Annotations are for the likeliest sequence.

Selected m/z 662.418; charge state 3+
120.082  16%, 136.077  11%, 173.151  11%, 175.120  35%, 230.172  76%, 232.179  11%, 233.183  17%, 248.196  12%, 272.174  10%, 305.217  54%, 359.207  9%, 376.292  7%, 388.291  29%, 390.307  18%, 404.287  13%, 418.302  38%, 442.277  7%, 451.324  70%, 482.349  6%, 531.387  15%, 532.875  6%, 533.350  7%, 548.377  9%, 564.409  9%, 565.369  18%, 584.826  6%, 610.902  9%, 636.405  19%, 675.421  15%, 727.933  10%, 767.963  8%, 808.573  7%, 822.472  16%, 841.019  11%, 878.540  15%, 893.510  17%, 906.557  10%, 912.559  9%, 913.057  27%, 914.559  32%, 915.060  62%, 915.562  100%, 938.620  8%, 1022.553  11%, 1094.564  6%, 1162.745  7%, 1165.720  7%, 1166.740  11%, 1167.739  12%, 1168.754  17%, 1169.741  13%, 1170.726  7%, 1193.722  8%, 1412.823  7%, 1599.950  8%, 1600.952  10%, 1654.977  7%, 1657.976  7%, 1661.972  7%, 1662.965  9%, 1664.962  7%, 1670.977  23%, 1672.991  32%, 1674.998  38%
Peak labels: y_1 (451.32), y_2 (565.37), y_3 (636.41), y_5 (822.47), y_6 (893.51), y_7 (1022.55), y_8++ (727.93), b_1 (418.30), b_2 (531.39), b_3++ (482.35), b_6++ (610.90), b_7++ (675.42), b_9++ (767.96), a_1 (390.31), whole tag (305.22)
Peptide call: [TMTpro]-LLK[TMTpro]EAGEANK[TMTpro] - 99%
Calculated mass: 1984.2139 Da
Intensity explained: 28%
Cleavages seen: 9 of 9
Protein match: Nucleoprotein TPR (Tpr, F6ZDS4)
Neutral mass: 1984.232 Da
Order taken from the database: none

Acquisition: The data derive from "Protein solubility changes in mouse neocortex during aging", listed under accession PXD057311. Source organism: Mus musculus. The study examines how protein solubility changes in mouse neocortex during aging, profiling the insoluble proteome (insolubilome) as a readout of proteostasis. Neocortex tissue fractions from mice of different ages were labelled with 18-plex TMT, pooled and fractionated, so every run contains all conditions. The sample: run type: fraction series; material: neocortex; fraction: basic pH fraction 20. Enzymatic digestion was performed using trypsin. The spectra come from Orbitrap Exploris 480, and fragmentation was by HCD.